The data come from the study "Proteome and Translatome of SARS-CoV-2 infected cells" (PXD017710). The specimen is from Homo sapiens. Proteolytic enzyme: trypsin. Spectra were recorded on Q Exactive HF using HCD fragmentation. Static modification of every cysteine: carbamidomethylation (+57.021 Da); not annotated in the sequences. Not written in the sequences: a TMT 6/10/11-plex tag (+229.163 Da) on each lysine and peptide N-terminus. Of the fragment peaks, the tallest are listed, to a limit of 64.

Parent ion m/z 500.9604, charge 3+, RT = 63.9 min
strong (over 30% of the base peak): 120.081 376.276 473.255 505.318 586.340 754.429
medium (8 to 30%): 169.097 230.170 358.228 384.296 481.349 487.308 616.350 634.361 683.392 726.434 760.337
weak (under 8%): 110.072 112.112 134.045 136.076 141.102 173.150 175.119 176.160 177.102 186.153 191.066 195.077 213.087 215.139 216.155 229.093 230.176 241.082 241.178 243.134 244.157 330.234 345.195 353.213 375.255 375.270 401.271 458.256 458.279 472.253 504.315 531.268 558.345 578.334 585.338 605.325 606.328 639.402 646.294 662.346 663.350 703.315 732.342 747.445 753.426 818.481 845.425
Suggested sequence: QDLPALEEK
Confidence in the match: confident, 99%
Theoretical neutral mass: 1499.8601 Da; Error: -0.5 ppm; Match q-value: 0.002; Species: Homo sapiens; Observed mass: 1499.859 Da; Residues the ladder does not order: none
Peak annotations:
141.102	PA-CO internal
169.097	PA internal
215.139	LE-CO internal
230.170	intact tag
243.134	LE internal
244.157	y2-H2O 2+
330.234	a1
358.228	b1
376.276	y1
473.255	b2
487.308	y2-H2O
505.318	y2
558.345	a3
586.340	b3
616.350	y3-H2O
634.361	y3
683.392	b4
726.434	a5
747.445	y4
754.429	b5
818.481	y5